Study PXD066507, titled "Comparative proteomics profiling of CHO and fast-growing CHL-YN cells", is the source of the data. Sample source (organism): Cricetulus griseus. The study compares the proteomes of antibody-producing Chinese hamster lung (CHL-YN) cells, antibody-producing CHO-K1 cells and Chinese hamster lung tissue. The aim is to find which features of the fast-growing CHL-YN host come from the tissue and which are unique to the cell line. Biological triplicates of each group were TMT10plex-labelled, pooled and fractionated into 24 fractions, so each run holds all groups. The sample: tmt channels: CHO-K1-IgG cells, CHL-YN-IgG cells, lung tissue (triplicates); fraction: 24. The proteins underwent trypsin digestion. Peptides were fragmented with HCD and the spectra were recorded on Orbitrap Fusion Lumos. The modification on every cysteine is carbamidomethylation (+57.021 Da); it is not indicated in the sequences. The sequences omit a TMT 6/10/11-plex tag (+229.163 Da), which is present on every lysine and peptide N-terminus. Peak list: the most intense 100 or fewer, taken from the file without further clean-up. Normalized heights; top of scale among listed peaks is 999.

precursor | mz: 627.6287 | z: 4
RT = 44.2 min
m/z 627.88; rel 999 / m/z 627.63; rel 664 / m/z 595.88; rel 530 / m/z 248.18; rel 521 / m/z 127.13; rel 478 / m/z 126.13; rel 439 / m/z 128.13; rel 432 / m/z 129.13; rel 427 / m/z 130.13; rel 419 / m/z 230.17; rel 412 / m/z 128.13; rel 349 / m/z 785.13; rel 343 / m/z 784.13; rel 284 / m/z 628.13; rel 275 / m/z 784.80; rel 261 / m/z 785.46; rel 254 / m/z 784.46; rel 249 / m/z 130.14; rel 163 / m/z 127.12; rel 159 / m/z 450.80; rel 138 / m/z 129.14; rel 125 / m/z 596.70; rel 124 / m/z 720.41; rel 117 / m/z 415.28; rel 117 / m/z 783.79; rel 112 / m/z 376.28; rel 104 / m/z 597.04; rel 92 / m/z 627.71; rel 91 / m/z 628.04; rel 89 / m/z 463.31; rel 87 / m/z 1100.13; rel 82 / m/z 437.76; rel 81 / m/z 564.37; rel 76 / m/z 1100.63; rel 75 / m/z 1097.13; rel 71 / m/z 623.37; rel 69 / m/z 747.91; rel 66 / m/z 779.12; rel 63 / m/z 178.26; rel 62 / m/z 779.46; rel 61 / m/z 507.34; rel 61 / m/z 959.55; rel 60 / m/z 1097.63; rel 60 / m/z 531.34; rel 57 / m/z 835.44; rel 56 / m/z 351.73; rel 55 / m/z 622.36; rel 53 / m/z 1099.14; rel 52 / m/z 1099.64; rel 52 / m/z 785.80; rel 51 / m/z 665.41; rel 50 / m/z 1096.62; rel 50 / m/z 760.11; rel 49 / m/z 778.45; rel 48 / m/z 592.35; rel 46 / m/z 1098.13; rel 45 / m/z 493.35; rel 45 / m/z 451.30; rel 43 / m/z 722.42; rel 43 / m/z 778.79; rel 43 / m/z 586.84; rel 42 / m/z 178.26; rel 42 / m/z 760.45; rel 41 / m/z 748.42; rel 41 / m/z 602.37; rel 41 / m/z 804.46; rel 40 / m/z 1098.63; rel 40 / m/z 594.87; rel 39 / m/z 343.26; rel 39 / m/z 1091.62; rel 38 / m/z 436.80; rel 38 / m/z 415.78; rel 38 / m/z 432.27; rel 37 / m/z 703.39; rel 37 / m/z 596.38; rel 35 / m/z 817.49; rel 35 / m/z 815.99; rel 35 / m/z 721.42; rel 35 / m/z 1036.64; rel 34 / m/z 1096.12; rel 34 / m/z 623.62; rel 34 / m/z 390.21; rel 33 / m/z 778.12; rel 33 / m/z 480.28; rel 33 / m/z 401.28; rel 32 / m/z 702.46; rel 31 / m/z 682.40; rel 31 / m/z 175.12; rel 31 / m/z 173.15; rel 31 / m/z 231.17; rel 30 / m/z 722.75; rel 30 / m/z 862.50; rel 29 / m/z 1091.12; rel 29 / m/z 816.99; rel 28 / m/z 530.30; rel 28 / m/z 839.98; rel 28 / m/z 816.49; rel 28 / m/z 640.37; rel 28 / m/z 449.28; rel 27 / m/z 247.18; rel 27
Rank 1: LKEAINTSKDQESK (99%)
PTMs: only the fixed ones | Precursor error: +3.1 ppm | Bond coverage: 11 of 13
Peaks accounted for: 126.13 tag reporter, 127.12 tag reporter, 127.13 tag reporter, 128.13 tag reporter, 128.13 tag reporter, 129.13 tag reporter, 129.14 tag reporter, 130.13 tag reporter, 130.14 tag reporter, 230.17 tag ion, 231.17 tag ion+i, 343.26 b1, 376.28 y1, 415.28 b3^2, 415.78 b3^2+i, 450.80 b4^2, 451.30 b4^2+i, 463.31 y2, 507.34 b5^2, 564.37 b6^2, 592.35 y3, 596.70 b10^3, 597.04 b10^3+i, 623.37 p-NH3^4, 623.62 p-NH3^4+i, 627.63 p^4, 627.88 p^4+i, 628.13 p^4+2i, 640.37 y7^2, 682.40 b12^3, 703.39 y4-NH3, 720.41 y4, 721.42 y4+i, 722.42 y13^3, 722.75 y13^3+i, 747.91 y9^2, 748.42 y9^2+i, 804.46 y10^2, 835.44 y5, 839.98 y11^2